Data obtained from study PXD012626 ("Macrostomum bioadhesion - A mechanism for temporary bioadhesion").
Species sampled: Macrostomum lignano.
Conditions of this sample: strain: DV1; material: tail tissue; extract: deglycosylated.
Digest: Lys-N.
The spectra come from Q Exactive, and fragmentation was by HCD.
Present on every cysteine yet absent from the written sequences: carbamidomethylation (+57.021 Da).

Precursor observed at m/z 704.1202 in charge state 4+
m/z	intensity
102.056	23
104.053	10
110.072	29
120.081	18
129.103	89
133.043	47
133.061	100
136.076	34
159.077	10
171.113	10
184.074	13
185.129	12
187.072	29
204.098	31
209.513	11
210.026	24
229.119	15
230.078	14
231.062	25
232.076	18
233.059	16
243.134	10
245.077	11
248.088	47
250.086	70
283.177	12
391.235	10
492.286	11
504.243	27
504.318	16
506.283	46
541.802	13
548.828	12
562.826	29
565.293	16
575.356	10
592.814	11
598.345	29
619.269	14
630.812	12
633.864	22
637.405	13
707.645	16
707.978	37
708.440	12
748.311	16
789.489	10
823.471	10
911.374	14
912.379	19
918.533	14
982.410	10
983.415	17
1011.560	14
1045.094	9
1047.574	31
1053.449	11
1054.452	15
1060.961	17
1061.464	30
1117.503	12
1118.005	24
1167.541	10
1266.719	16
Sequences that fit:
* KELRDIANAIAAPGKGILAADESTGTCA, 60%
Precursor neutral mass: 2812.452 Da
Fragment annotation: 102.056 = Imm-E, 133.043 = Imm-C(cam), 232.076 = y2-H2O, 250.086 = y2, 506.283 = b9 2+, 562.826 = b10 2+, 598.345 = b11 2+, 633.864 = b12 2+, 1011.560 = b9, 1045.094 = b21 2+, 1266.719 = b12